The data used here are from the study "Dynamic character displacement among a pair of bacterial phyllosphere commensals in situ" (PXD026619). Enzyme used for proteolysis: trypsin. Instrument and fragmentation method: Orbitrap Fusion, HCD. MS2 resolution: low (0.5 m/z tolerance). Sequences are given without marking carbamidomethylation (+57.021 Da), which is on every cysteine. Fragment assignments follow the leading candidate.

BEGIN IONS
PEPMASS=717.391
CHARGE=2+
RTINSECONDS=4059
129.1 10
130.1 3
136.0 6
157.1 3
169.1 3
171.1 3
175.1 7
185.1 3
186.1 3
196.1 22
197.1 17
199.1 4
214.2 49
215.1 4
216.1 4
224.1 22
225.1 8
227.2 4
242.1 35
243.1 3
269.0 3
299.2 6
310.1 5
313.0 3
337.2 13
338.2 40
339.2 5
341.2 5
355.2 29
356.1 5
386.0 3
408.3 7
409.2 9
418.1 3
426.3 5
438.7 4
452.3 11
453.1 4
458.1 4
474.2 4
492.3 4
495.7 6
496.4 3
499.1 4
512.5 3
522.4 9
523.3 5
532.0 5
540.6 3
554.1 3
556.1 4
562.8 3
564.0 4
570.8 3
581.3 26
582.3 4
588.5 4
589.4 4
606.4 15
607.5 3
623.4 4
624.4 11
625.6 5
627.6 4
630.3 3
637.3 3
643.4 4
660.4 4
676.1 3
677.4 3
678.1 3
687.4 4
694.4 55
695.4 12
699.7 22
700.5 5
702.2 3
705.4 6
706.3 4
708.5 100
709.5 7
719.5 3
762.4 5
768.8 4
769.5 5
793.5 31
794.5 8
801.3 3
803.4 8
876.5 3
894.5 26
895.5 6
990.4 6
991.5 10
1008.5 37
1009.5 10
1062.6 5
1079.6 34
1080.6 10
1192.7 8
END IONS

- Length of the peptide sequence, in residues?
  The peptide has 12 residues.

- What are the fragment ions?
  - y1, 175.1
- a2, 214.2
- b2-H2O, 224.1
- b2, 242.1
- b3-H2O, 337.2
- y2, 338.2
- b3, 355.2
- b3 M+1, 356.1
- b4-H2O, 408.3
- b4-NH3, 409.2
- b4, 426.3
- y3, 452.3
- y3 M+1, 453.1
- b5-H2O, 522.4
- y4, 581.3
- y4 M+1, 582.3
- b6-H2O, 623.4
- b6-NH3, 624.4
- y5-NH3, 677.4
- y5, 694.4
- y5 M+1, 695.4
- prec-H2O²⁺, 708.5
- y6, 793.5
- y6 M+1, 794.5
- y7-H2O, 876.5
- y7, 894.5
- y7 M+1, 895.5
- y8-H2O, 990.4
- y8-NH3, 991.5
- y8, 1008.5
- y8 M+1, 1009.5
- y9-NH3, 1062.6
- y9, 1079.6
- y9 M+1, 1080.6
- y10, 1192.7

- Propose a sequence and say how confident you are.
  {"QLLANTVIENYR": "confident"}

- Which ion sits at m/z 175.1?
  m/z 175.1 is y1: the last residue (R), charge 1+.